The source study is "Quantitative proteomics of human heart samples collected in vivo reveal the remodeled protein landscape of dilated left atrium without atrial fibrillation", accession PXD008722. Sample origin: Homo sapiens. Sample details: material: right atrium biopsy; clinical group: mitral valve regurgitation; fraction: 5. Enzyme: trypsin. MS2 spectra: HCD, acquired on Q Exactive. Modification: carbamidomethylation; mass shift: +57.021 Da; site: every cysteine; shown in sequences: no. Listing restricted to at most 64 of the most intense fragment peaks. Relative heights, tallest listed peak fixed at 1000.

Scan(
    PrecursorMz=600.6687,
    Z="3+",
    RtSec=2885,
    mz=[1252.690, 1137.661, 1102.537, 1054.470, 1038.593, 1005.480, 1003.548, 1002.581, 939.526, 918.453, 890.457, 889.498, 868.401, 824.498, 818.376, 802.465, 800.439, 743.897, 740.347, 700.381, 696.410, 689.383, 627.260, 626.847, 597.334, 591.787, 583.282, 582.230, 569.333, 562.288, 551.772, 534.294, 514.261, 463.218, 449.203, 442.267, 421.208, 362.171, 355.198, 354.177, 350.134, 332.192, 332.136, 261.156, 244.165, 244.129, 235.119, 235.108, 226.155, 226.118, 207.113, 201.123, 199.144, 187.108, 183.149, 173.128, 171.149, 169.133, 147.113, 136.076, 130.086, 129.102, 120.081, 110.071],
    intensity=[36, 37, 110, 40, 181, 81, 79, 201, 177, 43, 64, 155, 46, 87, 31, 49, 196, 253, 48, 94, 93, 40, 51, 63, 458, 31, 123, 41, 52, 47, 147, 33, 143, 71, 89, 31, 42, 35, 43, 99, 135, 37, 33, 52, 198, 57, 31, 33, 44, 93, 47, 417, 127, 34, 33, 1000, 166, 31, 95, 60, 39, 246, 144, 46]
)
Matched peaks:
- y1, 147.113
- y2, 244.165
- y5, 597.334
- y6, 696.410
- y7, 824.498
- y8, 939.526
- y9, 1038.593
- y10, 1137.661
- y10^2, 569.333
- y11, 1252.690
- y11^2, 626.847
- y12^2, 700.381
- y13^2, 743.897
- y14^2, 800.439
- b2, 201.123
- y1-H2O, 129.102
- y1-NH3, 130.086
- y2-H2O, 226.155
- y3-NH3, 355.198
- a2, 173.128
- int. SF-CO, 207.113
- int. PQ, 226.118
- int. SF, 235.108
- int. DK, 244.129
- int. SFD, 350.134
- int. PQQ, 354.177
- int. FDV, 362.171
- int. VVDK, 442.267
- int. SFDV, 449.203
- int. LSFD, 463.218
- imm. F, 120.081
Best hit: SLLSFDVVDKVPQQPK - 0.99
Formula: C82H134N20O25
Monoisotopic mass: 1798.9829 Da
Mass error: +0.8 ppm
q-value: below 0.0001
Protein match: Cardiomyopathy-associated protein 5 (CMYA5, Q8N3K9)
Organism: Homo sapiens
Another precursor seems to contribute: VVISLQLTAEK, 2+, precursor 600.86. Ions: b2 199.144, y6 689.383, y7 802.465, y8 889.498, y9 1002.581